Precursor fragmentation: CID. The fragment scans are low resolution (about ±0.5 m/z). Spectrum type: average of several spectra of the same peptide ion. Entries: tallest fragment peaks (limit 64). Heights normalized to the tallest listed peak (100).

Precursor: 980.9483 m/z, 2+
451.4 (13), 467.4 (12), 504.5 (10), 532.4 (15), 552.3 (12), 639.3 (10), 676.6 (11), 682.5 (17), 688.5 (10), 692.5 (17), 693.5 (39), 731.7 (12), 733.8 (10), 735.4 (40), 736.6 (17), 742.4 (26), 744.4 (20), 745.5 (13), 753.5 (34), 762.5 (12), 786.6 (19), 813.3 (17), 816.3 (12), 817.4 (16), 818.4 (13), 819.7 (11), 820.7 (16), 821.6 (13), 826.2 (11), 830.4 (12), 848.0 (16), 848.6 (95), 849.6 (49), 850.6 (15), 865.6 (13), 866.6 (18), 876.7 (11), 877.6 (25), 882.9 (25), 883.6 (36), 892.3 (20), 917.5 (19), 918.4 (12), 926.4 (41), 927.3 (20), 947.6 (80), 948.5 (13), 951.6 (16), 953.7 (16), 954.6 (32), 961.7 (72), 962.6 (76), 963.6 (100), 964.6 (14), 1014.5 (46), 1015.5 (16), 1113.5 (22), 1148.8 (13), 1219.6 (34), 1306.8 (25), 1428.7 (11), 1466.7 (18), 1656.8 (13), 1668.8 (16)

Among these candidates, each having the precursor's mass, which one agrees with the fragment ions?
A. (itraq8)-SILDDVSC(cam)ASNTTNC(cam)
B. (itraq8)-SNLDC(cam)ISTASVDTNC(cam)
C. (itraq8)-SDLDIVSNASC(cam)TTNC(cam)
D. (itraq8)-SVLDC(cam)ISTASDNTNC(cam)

C
Matched fragment ions of the b and y series: 8 for A, 2 for B, 13 for C and 1 for D.

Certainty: 0.99
Peaks accounted for:
b4: 735.4
b4 iso1: 736.6
y6: 742.4
y7: 813.3
b5-H2O: 830.4
b5: 848.6
b5 iso1: 849.6
b6: 947.6
b6 iso1: 948.5
y9: 1014.5
y9 iso1: 1015.5
y10: 1113.5
b8: 1148.8
b9: 1219.6
b10: 1306.8
b11: 1466.7
b13: 1668.8